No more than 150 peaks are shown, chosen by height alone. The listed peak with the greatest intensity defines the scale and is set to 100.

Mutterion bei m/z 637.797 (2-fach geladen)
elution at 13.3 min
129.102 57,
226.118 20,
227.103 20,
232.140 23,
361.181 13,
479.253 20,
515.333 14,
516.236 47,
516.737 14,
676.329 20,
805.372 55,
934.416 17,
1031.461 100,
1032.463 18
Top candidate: KDPEESEVEGR
Confidence: 0.99
Mods: none; Monoisotopic mass: 1273.5786 Da; Observed mass: 1273.579 Da
Annotation: 226.12 b2-H2O, 227.10 b2-NH3, 232.14 y2, 361.18 y3, 516.24 y9++, 516.74 y9++ isotope, 676.33 y6, 805.37 y7, 934.42 y8, 1031.46 y9, 1032.46 y9 isotope

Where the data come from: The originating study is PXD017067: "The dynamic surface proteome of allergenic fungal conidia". Cleaved with trypsin. Instrument: Q Exactive.